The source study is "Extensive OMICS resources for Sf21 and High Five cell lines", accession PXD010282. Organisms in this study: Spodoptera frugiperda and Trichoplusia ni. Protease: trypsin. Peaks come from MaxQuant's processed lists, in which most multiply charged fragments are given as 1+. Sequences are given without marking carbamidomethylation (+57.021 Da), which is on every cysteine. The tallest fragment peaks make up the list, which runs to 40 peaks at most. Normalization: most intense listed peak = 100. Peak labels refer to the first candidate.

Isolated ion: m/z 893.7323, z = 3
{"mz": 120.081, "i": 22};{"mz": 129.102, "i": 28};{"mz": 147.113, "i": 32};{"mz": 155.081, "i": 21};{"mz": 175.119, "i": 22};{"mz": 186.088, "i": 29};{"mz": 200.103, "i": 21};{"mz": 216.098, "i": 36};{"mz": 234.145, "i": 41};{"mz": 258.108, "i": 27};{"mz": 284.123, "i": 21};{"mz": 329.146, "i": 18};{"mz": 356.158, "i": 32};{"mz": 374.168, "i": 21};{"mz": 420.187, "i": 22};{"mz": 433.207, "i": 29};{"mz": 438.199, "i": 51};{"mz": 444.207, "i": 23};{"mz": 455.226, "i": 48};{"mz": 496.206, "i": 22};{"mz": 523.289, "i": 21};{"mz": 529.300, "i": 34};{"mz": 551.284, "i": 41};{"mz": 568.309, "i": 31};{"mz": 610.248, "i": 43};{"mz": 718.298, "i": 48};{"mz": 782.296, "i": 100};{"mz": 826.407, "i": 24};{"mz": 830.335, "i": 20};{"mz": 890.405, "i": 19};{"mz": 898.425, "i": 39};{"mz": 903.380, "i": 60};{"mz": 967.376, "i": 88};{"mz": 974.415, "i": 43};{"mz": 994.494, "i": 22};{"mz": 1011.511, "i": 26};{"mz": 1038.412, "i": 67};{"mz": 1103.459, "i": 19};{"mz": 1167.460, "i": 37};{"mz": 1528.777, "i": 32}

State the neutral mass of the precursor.
By the relation M = (m/z − 1.00728) × 3, M is 2678.175 Da.

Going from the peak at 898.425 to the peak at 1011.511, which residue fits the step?
The observed gap, 113.086, agrees with the residue mass of leucine or isoleucine (L/I), 113.084.

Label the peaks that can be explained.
[(147.113, "y1 +K"), (234.145, "y2 +S"), (496.206, "y4 +M[+15.9949]D"), (610.248, "y5 +N"), (782.296, "y7 +GD"), (967.376, "y9 +GQ"), (1038.412, "y10 +A"), (1167.460, "y11 +E"), (155.081, "b2 +GP"), (356.158, "b4 +SN"), (455.226, "b5 +V"), (568.309, "b6 +I"), (898.425, "b9 +NTD"), (1011.511, "b10 +I"), (129.102, "y1-H2O"), (718.298, "y7-CH4SO"), (903.380, "y9-CH4SO"), (974.415, "y10-CH4SO"), (1103.459, "y11-CH4SO"), (438.199, "b5-NH3"), (551.284, "b6-NH3"), (994.494, "b10-NH3"), (186.088, "internal NA"), (200.103, "internal AQ"), (216.098, "internal NT"), (258.108, "internal QE"), (329.146, "internal AQE"), (374.168, "internal STNA"), (444.207, "internal INTD")]

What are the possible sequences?
GPSNVINTDISTNAQEAGQGDNM[+15.9949]DSK, probability 99%

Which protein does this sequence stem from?
Protein arginine N-methyltransferase (LOC118262389, A0A9R0CUD5, Spodoptera frugiperda), residues 332 to 357 (other genes whose proteins hold it: 1).

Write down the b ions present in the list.
b2, b4, b5, b6, b9 and b10.